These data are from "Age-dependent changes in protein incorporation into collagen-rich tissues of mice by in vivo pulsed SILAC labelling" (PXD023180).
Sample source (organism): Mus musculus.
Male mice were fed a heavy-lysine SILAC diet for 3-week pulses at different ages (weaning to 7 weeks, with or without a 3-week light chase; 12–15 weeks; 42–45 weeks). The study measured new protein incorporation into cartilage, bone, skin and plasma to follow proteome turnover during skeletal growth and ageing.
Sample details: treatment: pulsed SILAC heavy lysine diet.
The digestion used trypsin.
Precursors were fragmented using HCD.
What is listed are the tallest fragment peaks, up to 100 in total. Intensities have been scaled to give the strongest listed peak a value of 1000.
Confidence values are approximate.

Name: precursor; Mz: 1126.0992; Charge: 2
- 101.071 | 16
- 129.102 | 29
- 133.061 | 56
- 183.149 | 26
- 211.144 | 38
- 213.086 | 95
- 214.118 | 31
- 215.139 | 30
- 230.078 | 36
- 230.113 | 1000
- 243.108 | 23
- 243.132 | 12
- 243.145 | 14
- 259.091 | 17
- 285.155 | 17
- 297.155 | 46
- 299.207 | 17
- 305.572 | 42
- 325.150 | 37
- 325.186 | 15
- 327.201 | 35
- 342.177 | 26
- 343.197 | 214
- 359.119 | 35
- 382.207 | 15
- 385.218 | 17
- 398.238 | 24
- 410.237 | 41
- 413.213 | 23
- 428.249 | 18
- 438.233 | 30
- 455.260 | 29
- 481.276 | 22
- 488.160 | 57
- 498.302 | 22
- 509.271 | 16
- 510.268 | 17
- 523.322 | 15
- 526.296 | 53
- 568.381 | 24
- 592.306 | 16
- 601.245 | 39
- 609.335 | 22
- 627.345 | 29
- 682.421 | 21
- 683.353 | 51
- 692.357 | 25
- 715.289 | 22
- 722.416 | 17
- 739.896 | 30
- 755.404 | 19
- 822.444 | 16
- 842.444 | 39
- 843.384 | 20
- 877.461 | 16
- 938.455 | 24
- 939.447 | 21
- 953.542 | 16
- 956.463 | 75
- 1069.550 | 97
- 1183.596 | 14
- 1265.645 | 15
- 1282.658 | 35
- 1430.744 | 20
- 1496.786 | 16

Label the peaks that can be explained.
{"133.061": "y1 +N", "230.113": "y2 +P", "343.197": "y3 +L", "755.404": "y8", "230.078": "b2 +ND", "359.119": "b3 +E", "488.160": "b4 +E", "601.245": "b5 +L", "715.289": "b6 +N", "843.384": "b7 +K", "956.463": "b8 +L", "1069.550": "b9 +L", "1183.596": "b11 +GG", "592.306": "b11^2+", "1282.658": "b12 +V", "692.357": "b13^2+ +T", "1496.786": "b14 +I", "213.086": "y2-NH3", "325.186": "y3-H2O", "938.455": "b8-H2O", "939.447": "b8-NH3", "1265.645": "b12-NH3", "683.353": "b13-H2O^2+", "739.896": "b14-H2O^2+", "183.149": "int(LP-CO)", "211.144": "int(LP)", "214.118": "int(GGV)", "215.139": "int(TI)", "243.108": "int(QGG)", "243.132": "int(EL)", "243.145": "int(NK)", "259.091": "int(EE)", "327.201": "int(LGGV)", "342.177": "int(QGGV)", "101.071": "Imm-Q"}

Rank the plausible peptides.
NDEELNKLLGGVTIAQGGVLPN
Est. probability: 98%

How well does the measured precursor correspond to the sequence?
The deviation from the calculated m/z of 1126.1001 is -0.8 ppm.

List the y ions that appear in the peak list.
y1, y2, y3 and y8.